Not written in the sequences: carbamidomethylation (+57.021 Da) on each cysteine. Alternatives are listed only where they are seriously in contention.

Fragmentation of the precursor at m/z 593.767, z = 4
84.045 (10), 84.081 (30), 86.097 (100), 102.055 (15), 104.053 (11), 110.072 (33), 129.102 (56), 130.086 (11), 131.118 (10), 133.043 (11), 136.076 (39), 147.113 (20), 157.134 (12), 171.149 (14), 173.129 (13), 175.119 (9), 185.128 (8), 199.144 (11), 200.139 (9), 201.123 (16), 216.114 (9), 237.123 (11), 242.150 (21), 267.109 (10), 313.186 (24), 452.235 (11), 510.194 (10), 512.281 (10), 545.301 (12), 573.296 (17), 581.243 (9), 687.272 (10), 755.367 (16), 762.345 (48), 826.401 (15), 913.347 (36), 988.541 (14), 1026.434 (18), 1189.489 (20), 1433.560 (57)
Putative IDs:
  CKQEDHDLYEDIANEHEVK - 0.90
Molecular formula: C99H150N28O38S | Theoretical neutral mass: 2371.0387 Da | Explained intensity: 66% | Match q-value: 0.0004 | From protein: Testin (NEMVEDRAFT_v1g158093, A7RFY0) | Organism: Nematostella vectensis | Measured neutral mass: 2371.039 Da | Order not shown by the fragments: C1-D7, E10-D11, N14-E15, H16-V18
Assigned peaks: 84.045: Imm-E-H2O; 84.081: Imm-K-NH3; 86.097: Imm-L/I; 102.055: Imm-E; 110.072: Imm-H; 129.102: y1-H2O; 130.086: y1-NH3; 133.043: a1; 136.076: Imm-Y; 147.113: y1; 157.134: IA-CO internal; 185.128: IA internal; 267.109: EH internal; 510.194: QEDH internal; 512.281: y4; 755.367: y6; 826.401: y7; 913.347: b7; 1026.434: b8; 1189.489: b9; 1433.560: b11

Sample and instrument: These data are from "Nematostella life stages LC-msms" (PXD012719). Sample origin: Nematostella vectensis. The protease here was trypsin. Mass spectrometer: Q Exactive. Processing: isotope clusters collapsed and converted to charge 1; other peaks left as measured.